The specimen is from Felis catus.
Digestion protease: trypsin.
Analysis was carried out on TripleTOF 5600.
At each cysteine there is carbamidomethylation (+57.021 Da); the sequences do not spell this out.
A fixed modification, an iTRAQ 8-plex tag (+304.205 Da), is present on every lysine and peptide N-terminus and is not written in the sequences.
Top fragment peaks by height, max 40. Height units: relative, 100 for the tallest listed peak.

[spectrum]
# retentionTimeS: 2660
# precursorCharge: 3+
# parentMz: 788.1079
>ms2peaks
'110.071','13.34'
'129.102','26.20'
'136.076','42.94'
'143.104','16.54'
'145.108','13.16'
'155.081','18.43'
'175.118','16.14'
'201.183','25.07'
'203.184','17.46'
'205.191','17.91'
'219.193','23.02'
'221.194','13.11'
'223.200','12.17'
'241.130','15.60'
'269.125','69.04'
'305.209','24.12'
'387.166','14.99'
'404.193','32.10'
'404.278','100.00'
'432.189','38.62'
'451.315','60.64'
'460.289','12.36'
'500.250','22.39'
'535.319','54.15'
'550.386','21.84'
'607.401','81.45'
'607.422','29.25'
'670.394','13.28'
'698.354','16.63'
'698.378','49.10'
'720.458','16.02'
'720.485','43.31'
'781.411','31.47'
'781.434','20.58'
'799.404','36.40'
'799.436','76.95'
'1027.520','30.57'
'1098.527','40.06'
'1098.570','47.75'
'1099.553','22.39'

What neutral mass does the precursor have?
The m/z less the proton mass (1.00728), all multiplied by 3, is 2361.302 Da.

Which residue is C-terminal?
Lysine (K).

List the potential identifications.
1. VMYTPMAPGNYLIGVK: 99%

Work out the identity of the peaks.
* 136.08 = immonium Y
* 155.08 = int. PG
* 269.13 = int. PGN
* 305.21 = whole tag
* 404.28 = b1
* 451.32 = y1
* 535.32 = b2
* 550.39 = y2
* 607.40 = y3
* 670.39 = a3
* 698.38 = b3
* 720.49 = y4
* 781.41 = b4-H2O
* 799.44 = b4
* 1027.52 = b6
* 1098.57 = b7

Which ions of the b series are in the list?
b1, b2, b3, b4, b6 and b7.

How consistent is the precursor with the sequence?
The deviation from the calculated m/z of 788.1089 is -1.3 ppm.

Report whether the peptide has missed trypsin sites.
No, none.